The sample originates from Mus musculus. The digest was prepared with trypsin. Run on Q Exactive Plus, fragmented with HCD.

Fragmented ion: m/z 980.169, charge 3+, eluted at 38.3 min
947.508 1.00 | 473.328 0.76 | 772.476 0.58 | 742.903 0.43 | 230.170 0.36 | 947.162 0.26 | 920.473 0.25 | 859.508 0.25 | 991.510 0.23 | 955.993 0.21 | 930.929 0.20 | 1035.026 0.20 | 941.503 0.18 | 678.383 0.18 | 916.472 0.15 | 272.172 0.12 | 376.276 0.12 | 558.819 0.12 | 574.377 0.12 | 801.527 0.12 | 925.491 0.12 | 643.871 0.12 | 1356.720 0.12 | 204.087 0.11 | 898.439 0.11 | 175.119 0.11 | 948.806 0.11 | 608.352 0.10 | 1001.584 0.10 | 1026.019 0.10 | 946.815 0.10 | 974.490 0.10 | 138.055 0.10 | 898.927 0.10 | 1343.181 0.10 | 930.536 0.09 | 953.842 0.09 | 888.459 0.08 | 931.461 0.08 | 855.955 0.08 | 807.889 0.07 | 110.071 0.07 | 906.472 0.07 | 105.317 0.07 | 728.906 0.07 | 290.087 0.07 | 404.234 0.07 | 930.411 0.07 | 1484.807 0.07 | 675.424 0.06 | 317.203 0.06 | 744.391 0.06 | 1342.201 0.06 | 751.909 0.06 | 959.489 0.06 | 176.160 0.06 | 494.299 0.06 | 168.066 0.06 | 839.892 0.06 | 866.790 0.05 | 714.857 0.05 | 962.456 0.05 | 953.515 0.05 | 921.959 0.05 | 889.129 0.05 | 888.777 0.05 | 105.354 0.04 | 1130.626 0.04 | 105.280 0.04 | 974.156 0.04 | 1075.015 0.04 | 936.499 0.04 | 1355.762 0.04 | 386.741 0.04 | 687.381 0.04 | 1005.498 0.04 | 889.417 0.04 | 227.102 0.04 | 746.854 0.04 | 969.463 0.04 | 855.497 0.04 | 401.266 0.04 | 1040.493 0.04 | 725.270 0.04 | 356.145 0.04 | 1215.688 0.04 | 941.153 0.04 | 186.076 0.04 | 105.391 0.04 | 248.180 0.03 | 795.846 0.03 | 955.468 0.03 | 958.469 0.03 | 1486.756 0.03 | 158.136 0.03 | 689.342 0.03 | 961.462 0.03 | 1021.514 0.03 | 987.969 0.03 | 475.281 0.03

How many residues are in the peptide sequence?
The peptide has 21 residues.

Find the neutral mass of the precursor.
Evaluating 3 × (m/z − 1.00728) gives 2937.485 Da.

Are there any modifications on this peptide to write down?
Yes, namely a TMT 6/10/11-plex tag on the N-terminus, a TMT 6/10/11-plex tag on K4, phosphorylation on S9 and a TMT 6/10/11-plex tag on K21.

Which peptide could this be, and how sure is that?
(+229.16)-SSPK(+229.16)EEVAS(+79.97)EPEEAASPTTPK(+229.16) [99%]

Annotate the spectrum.
- 227.102: int. EP
- 230.170: cleaved tag
- 317.203: b1
- 356.145: int. EPE
- 376.276: y1
- 386.741: y5^2
- 404.234: b2
- 473.328: y2
- 494.299: b5^2
- 558.819: b6^2
- 574.377: y3
- 608.352: b7^2
- 643.871: b8^2
- 675.424: y4
- 678.383: b9-H3PO4^2
- 742.903: b10-H3PO4^2
- 772.476: y5
- 855.955: b12-H3PO4^2
- 859.508: y6
- 920.473: b13-H3PO4^2
- 947.508: p-H3PO4^3
- 955.993: b14-H3PO4^2
- 969.463: b13^2
- 974.156: p-H2O^3
- 974.490: p-NH3^3
- 991.510: b15-H3PO4^2
- 1001.584: y8
- 1035.026: b16-H3PO4^2
- 1040.493: b15^2
- 1075.015: b16-H2O^2
- 1130.626: y9
- 1215.688: b7
- 1355.762: b9-H3PO4
- 1356.720: y11
- 1484.807: b10-H3PO4